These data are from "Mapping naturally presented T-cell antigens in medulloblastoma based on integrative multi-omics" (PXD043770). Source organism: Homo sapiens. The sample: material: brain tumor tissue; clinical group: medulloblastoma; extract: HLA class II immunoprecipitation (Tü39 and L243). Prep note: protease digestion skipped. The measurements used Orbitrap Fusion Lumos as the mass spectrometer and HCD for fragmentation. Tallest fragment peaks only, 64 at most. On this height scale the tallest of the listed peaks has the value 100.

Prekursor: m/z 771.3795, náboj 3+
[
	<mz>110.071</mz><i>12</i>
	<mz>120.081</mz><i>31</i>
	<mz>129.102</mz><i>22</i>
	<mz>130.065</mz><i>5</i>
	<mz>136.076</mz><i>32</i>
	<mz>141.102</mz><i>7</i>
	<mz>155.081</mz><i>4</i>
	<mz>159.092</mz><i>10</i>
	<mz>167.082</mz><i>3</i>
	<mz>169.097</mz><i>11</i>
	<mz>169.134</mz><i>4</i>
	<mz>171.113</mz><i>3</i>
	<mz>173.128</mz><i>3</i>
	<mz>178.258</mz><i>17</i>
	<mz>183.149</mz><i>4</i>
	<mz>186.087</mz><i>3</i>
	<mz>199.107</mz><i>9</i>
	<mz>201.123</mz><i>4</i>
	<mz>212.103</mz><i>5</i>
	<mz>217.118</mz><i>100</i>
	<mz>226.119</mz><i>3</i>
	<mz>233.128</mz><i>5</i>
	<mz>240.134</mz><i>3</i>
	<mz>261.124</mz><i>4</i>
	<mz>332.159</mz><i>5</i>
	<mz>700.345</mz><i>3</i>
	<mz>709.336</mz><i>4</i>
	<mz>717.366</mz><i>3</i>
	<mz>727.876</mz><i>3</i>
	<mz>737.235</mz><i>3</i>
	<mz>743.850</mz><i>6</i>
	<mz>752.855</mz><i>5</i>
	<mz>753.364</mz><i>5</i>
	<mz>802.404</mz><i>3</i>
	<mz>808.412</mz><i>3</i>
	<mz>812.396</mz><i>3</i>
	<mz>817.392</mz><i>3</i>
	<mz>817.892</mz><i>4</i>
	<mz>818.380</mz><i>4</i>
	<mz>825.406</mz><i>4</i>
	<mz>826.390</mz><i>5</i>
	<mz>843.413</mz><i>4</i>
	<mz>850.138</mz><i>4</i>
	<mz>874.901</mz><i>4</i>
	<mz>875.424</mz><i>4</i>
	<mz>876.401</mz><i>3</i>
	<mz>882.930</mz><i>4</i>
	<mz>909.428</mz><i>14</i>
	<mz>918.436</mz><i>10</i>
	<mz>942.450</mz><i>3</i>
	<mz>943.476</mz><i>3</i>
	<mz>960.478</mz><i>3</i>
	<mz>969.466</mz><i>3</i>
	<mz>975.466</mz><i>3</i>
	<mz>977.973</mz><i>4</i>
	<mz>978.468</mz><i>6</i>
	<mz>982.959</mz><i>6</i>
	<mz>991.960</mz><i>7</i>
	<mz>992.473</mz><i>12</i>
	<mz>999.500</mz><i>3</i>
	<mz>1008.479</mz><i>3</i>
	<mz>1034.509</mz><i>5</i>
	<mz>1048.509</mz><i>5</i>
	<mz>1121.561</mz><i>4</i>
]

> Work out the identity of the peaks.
{"y2 +PT": 217.118, "y17^2+": 942.450, "b2 +AP": 169.097, "b3 +Y": 332.159, "b8": 876.401, "b9 +V": 975.466, "b15^2+": 818.380, "b16^2+ +L": 874.901, "b17^2+ +S": 918.436, "b18^2+ +F": 991.960, "b19^2+ +L": 1048.509, "y2-18": 199.107, "y16-18^2+": 882.930, "b17-18^2+": 909.428, "b18-18^2+": 982.959, "a2": 141.102, "int(LS-28)": 173.128, "int(LS)": 201.123, "int(PY-28)": 233.128, "int(PY)": 261.124, "imm. F": 120.081, "imm. Y": 136.076}

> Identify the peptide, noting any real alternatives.
1. APYPTSQMVSSDRSQLSFLPT [near certain]

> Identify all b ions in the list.
b2, b3, b8, b9, b15, b16, b17, b18 and b19.

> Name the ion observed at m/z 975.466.
Ion: b9. m/z: 975.466. Corresponds to the first 9 residues (APYPTSQMV), charge 1+.

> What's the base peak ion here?
The identity of the m/z 217.118 peak is y2: the last 2 residues (PT), charge 1+.

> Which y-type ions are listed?
y2 and y17.